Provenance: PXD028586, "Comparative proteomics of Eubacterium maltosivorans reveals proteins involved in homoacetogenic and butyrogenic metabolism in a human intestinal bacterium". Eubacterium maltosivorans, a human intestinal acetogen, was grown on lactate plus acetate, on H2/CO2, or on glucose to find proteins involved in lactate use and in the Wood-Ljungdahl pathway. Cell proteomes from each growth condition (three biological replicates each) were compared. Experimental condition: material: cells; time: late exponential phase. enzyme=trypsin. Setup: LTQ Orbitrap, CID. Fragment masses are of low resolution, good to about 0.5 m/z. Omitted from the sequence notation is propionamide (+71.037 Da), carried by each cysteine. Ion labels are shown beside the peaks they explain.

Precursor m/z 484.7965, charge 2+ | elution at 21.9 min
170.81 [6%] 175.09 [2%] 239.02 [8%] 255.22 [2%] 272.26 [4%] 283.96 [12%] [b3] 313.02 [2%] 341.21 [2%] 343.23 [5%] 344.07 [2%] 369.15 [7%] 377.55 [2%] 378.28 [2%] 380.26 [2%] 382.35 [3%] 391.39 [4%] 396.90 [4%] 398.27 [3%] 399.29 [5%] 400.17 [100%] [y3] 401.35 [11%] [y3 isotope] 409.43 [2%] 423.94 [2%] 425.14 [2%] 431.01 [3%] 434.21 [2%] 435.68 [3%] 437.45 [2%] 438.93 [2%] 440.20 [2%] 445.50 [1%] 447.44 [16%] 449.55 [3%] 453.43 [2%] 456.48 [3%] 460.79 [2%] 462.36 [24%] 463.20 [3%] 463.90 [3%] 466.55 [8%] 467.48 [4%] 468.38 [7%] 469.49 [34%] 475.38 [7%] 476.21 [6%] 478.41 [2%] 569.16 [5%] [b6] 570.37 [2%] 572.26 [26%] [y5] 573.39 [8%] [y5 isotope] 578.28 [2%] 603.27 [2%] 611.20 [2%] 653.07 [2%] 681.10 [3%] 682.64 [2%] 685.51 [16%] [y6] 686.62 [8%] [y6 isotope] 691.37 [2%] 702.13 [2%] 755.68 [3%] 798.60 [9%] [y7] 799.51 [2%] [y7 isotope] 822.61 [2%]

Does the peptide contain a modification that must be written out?
No, nothing to report.

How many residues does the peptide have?
Number of residues: 9.

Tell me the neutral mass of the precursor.
A neutral mass of 967.578 Da follows from (m/z − 1.00728) × 2.

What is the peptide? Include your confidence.
AVIIGDPRK (confidence 99%)